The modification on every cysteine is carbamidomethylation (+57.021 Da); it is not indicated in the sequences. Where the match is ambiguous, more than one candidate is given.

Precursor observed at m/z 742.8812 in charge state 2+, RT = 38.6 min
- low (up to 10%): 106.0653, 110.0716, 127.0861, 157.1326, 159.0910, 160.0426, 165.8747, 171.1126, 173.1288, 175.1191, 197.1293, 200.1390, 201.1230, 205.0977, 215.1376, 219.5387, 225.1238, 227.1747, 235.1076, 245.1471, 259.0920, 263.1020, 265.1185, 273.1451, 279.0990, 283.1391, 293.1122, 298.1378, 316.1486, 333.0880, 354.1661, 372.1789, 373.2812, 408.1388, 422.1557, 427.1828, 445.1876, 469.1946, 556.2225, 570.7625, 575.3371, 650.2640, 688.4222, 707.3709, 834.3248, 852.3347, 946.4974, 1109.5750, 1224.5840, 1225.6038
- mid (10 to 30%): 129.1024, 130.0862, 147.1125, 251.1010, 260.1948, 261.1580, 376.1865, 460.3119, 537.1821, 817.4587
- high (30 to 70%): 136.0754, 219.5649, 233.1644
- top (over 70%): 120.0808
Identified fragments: y1 +K (147.1125); y2 +I (260.1948); y3 +I (373.2812); y4 +S (460.3119); y5 +D (575.3371); y6 +I (688.4222); y7 +E (817.4587); y8 +E (946.4974); y9 +Y (1109.5750); y10 +D (1224.5840); b2 +LF (261.1580); b3 +D (376.1865); y1-18 (129.1024); y1-17 (130.0862); a2 (233.1644); int SI-28 (173.1288); int SI (201.1230); int II (227.1747); int FD-28 (235.1076); int DY-28 (251.1010); int EE (259.0920); int FD (263.1020); int YE-28 (265.1185); int DY (279.0990); int YE (293.1122); int IDS-18 (298.1378); int IDS (316.1486); int DYE (408.1388); int YEE (422.1557); int DYEE (537.1821); imm. F (120.0808); imm. Y (136.0754)
Best candidate: LFDYEEIDSIIK (confidence 0.99)
Modified residues: none
Molecular formula: C69H105N13O23
Monoisotopic mass: 1483.7446 Da
Share of listed intensity explained: 70%
Protein: Uncharacterized protein (PF3D7_1349500, A0A5K1K9F8)
Organism: Plasmodium falciparum
Order not shown by the fragments: L1-F2

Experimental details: The sample material stems from Plasmodium falciparum 3D7. Experimental condition: genotype: episomal PfRbx1-myc expression; treatment: Myc-Trap immunoprecipitation; extract: anti-Myc immunoprecipitate eluate. Digest: trypsin. Precursors were fragmented using HCD; instrument: Q Exactive HF.